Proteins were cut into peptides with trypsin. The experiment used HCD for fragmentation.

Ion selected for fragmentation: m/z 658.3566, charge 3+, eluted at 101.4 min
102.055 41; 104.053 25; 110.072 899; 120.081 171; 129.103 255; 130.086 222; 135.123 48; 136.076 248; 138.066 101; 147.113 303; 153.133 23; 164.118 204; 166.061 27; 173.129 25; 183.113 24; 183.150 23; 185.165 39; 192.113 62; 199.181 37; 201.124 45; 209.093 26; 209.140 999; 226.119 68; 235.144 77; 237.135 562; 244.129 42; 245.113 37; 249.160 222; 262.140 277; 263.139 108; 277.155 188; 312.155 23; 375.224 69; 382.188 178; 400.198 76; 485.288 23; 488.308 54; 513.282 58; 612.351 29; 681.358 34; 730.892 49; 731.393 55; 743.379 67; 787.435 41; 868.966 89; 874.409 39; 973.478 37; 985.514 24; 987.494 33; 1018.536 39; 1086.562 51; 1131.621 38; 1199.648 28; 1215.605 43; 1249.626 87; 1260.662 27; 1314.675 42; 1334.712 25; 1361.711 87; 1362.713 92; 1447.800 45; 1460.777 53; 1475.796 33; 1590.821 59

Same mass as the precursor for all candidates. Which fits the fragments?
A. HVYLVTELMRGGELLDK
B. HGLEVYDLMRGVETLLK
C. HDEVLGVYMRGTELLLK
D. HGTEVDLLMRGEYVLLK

Candidate A, HVYLVTELMRGGELLDK.

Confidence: 0.99
Fragment matches: y1 at 147.113; y2 at 262.140; y3 at 375.224; y4 at 488.308; y7 at 731.393; y9 at 1018.536; y10 at 1131.621; y11 at 1260.662; y12 at 1361.711; y12^2 at 681.358; y13 at 1460.777; y13^2 at 730.892; y14^2 at 787.435; y15^2 at 868.966; b2 at 237.135; b3 at 400.198; b4 at 513.282; b5 at 612.351; b9 at 1086.562; b13^2 at 743.379; y1-H2O at 129.103; y1-NH3 at 130.086; y2-H2O at 244.129; y2-NH3 at 245.113; b3-H2O at 382.188; a2 at 209.140; a4 at 485.288; internal VT-CO at 173.129; internal VT-H2O at 183.113; internal VT at 201.124; internal VY-CO at 235.144; internal YL-CO at 249.160; internal VY at 263.139; internal YL at 277.155; Imm-E at 102.055; Imm-M at 104.053; Imm-H at 110.072; Imm-Y at 136.076; y12 isotope at 1362.713